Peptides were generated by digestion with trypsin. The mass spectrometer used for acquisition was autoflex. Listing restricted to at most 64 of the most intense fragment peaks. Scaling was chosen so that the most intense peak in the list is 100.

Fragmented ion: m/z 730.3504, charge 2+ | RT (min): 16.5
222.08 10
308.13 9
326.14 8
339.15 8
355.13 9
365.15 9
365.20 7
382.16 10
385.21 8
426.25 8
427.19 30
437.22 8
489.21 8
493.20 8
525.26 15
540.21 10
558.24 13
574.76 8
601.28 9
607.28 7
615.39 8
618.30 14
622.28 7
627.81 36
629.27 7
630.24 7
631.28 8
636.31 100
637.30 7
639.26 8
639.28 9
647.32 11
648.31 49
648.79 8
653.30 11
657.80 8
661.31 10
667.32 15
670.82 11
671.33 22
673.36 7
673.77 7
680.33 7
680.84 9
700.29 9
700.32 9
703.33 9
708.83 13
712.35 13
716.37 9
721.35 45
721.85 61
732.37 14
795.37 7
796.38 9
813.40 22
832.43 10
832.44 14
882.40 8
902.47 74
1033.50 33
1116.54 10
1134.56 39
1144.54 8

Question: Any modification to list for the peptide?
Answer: None to report.

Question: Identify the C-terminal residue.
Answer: K, lysine.

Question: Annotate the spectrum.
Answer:
647.32	y5
902.47	y8 +AAI
1033.50	y9 +M
1134.56	y10 +T
636.31	y11++ +H
326.14	b3 +TSH
427.19	b4 +T
558.24	b5 +M
629.27	b6 +A
700.32	b7 +A
813.40	b8 +I
1116.54	y10-H2O
627.81	y11-NH3++
670.82	y12-H2O++
671.33	y12-NH3++
308.13	b3-H2O
540.21	b5-H2O
795.37	b8-H2O
574.76	b11-H2O++
648.31	b12-H2O++
721.35	prec-H2O++
721.85	prec-NH3++

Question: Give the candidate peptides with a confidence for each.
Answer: TSHTMAAIHESFK
Assignment confidence: 99%

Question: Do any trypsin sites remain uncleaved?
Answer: The peptide contains none.

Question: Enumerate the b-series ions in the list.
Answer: b3, b4, b5, b6, b7 and b8.

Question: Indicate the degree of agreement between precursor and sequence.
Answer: m/z (calc) = 730.3536; error = -4.3 ppm.